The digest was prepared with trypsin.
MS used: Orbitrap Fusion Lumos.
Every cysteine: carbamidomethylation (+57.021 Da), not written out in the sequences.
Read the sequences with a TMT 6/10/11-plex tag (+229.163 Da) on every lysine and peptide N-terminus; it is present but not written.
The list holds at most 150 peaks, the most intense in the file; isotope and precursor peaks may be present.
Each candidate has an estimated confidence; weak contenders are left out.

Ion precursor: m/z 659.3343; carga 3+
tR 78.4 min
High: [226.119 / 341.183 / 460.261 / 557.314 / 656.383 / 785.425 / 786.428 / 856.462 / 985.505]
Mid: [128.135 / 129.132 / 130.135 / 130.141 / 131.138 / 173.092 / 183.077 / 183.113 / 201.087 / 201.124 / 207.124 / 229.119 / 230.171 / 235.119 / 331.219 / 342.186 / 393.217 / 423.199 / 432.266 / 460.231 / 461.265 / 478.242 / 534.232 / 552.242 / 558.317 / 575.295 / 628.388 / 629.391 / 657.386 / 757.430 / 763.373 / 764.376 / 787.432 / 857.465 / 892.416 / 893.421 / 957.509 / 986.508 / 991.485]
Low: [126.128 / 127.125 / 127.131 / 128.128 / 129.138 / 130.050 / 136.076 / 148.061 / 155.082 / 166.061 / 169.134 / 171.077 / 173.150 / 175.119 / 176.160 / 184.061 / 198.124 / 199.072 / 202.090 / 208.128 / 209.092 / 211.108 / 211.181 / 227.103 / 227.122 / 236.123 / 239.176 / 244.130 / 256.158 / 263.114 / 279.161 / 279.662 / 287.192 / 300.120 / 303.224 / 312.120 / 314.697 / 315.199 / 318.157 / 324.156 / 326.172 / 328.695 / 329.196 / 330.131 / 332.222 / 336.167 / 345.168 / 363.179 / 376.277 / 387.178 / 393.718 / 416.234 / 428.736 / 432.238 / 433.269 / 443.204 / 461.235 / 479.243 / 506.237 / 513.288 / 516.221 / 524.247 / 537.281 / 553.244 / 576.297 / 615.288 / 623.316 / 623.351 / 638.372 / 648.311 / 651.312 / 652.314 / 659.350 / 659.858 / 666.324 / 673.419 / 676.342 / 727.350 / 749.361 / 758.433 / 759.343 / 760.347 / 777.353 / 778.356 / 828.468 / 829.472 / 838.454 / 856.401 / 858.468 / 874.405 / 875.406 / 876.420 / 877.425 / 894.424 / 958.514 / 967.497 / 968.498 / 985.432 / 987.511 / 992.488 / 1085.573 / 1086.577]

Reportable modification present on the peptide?
No, none to report.

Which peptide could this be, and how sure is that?
TEPVEAEVESTPHPQP
Probability correct: 99%
Runners-up: none in contention

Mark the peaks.
126.128: reporter ion
127.125: reporter ion
127.131: reporter ion
128.128: reporter ion
128.135: reporter ion
129.132: reporter ion
129.138: reporter ion
130.135: reporter ion
130.141: reporter ion
131.138: reporter ion
173.092: EA-CO internal
183.077: EA-H2O internal
201.087: EA internal
201.124: VE-CO internal
202.090: EA internal isotope
207.124: PH-CO internal
208.128: PH-CO internal isotope
211.108: VE-H2O internal
226.119: y2-H2O
227.103: y2-NH3
227.122: y2-H2O isotope
229.119: VE internal
230.171: intact tag
235.119: PH internal
236.123: PH internal isotope
244.130: y2
303.224: a1
312.120: EAE-H2O internal
318.157: TPH-H2O internal
324.156: y3-NH3
326.172: EPV internal
330.131: EAE internal
331.219: b1
332.222: b1 isotope
336.167: TPH internal
341.183: y3
342.186: y3 isotope
363.179: HPQ internal
423.199: STPH internal
432.266: a2
433.269: a2 isotope
460.231: y4-H2O
460.261: b2
461.235: y4-H2O isotope
461.265: b2 isotope
478.242: y4
479.243: y4 isotope
557.314: b3
558.317: b3 isotope
575.295: y5
576.297: y5 isotope
628.388: a4
629.391: a4 isotope
638.372: b4-H2O
656.383: b4
657.386: b4 isotope
676.342: y6
757.430: a5
758.433: a5 isotope
763.373: y7
764.376: y7 isotope
785.425: b5
786.428: b5 isotope
787.432: b5 2nd isotope
828.468: a6
829.472: a6 isotope
838.454: b6-H2O
856.462: b6
857.465: b6 isotope
858.468: b6 2nd isotope
874.405: y8-H2O
892.416: y8
893.421: y8 isotope
894.424: y8 2nd isotope
957.509: a7
958.514: a7 isotope
967.497: b7-H2O
968.498: b7-H2O isotope
985.505: b7
986.508: b7 isotope
987.511: b7 2nd isotope
991.485: y9
992.488: y9 isotope